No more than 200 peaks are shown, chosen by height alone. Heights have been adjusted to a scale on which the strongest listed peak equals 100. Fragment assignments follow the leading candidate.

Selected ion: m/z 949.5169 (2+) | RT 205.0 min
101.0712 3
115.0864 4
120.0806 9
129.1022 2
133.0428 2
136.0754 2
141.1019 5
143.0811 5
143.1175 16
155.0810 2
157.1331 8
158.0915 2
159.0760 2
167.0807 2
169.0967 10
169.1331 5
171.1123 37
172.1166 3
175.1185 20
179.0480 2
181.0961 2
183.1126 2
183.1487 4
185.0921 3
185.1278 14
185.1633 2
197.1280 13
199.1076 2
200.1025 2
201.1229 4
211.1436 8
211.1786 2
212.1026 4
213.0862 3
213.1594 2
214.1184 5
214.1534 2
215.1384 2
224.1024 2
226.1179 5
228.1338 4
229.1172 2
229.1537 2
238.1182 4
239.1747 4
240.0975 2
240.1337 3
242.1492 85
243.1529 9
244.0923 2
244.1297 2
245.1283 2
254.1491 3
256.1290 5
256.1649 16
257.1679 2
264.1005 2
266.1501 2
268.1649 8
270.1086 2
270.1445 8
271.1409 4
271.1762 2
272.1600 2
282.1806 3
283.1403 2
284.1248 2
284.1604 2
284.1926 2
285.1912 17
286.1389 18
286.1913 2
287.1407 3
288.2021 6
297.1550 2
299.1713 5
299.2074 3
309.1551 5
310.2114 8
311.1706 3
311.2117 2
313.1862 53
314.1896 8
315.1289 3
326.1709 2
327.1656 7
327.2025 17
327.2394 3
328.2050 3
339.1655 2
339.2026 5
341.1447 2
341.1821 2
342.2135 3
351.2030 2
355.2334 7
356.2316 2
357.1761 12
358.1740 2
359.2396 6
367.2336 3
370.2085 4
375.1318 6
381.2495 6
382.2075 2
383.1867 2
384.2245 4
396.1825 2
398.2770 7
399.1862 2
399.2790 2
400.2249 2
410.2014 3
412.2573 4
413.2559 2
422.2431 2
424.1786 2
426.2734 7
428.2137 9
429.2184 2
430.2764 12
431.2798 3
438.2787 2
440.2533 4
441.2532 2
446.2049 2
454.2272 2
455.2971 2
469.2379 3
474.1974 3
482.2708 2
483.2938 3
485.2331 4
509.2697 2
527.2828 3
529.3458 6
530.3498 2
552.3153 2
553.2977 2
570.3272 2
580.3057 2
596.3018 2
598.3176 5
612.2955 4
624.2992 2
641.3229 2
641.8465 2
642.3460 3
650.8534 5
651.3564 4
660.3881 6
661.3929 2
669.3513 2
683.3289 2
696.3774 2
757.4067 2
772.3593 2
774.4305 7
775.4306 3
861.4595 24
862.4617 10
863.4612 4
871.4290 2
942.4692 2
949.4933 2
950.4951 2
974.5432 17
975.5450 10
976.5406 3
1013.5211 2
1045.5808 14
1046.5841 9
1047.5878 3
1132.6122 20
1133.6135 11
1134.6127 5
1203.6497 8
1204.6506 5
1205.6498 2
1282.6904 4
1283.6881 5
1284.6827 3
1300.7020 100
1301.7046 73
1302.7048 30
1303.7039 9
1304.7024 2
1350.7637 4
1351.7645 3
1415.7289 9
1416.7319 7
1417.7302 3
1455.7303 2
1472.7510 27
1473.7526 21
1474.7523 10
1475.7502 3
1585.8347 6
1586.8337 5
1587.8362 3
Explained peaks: 175.1185 y1, 288.2021 y2, 359.2396 y3, 430.2764 y4, 529.3458 y5, 660.3881 y6, 774.4305 y7, 861.4595 y8, 974.5432 y9, 1045.5808 y10, 1132.6122 y11, 1203.6497 y12, 1300.7020 y13, 650.8534 y13++, 1415.7289 y14, 1472.7510 y15, 1585.8347 y16, 171.1123 b2, 242.1492 b3, 313.1862 b4, 426.2734 b5, 483.2938 b6, 598.3176 b7, 158.0915 y1-NH3, 271.1762 y2-NH3, 342.2135 y3-NH3, 757.4067 y7-NH3, 1282.6904 y13-H2O, 641.8465 y13-H2O++, 642.3460 y13-NH3++, 1455.7303 y15-NH3, 580.3057 b7-H2O, 143.1175 a2, 214.1534 a3, 285.1912 a4, 398.2770 a5, 455.2971 a6, 570.3272 a7, 115.0864 internal-AA-CO, 141.1019 internal-PA-CO, 143.0811 internal-AA, 157.1331 internal-AL-CO, 159.0760 internal-AS, 169.0967 internal-PA, 183.1126 internal-LS-H2O, 185.0921 internal-DP-CO, 185.1278 internal-AL, 201.1229 internal-LS, 213.0862 internal-DP, 238.1182 internal-PAS-H2O, 254.1491 internal-SAL-H2O, 256.1290 internal-PAS, 256.1649 internal-AAL, 270.1086 internal-GDP, 272.1600 internal-SAL, 284.1248 internal-DPA, 286.1389 internal-LGD, 327.1656 internal-PASA, 341.1447 internal-GDPA, 355.2334 internal-VAAL, 357.1761 internal-ALGD, 446.2049 internal-LSNM, 527.2828 internal-PASALS, 172.1166 b2 13C, 243.1529 b3 13C, 257.1679 internal-AAL 13C, 287.1407 internal-LGD 13C, 314.1896 b4 13C, 399.2790 a5 13C, 431.2798 y4 13C, 530.3498 y5 13C, 651.3564 y13++ 13C, 661.3929 y6 13C, 775.4306 y7 13C, 862.4617 y8 13C, 863.4612 y8 13C2, 975.5450 y9 13C, 976.5406 y9 13C2, 1046.5841 y10 13C, 1047.5878 y10 13C2, 1133.6135 y11 13C, 1134.6127 y11 13C2, 1204.6506 y12 13C, 1205.6498 y12 13C2, 1283.6881 y13-H2O 13C, 1284.6827 y13-H2O 13C2, 1301.7046 y13 13C, 1302.7048 y13 13C2, 1303.7039 y13 13C3, 1416.7319 y14 13C, 1417.7302 y14 13C2, 1473.7526 y15 13C, 1474.7523 y15 13C2, 1475.7502 y15 13C3, 1586.8337 y16 13C, 1587.8362 y16 13C2
Call: AVAALGDPASALSNMVAALR, 0.99
Modified residues: none
Chemical formula: C81H140N24O26S
Theoretical neutral mass: 1897.0091 Da
Precursor error: +5.3 ppm
Intensity explained: 75%
Bond coverage: 18 of 19
From protein: Fatty acid synthase (FASN, P49327)
Location: 1318-1337
Taxon: Homo sapiens
Observed mass: 1897.019 Da
Order taken from the database: A1-V2

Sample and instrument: The sample under study is from Homo sapiens. Sample details: material: breast tumour tissue (FFPE) spiked with super-SILAC mix. How were the ions fragmented? By HCD.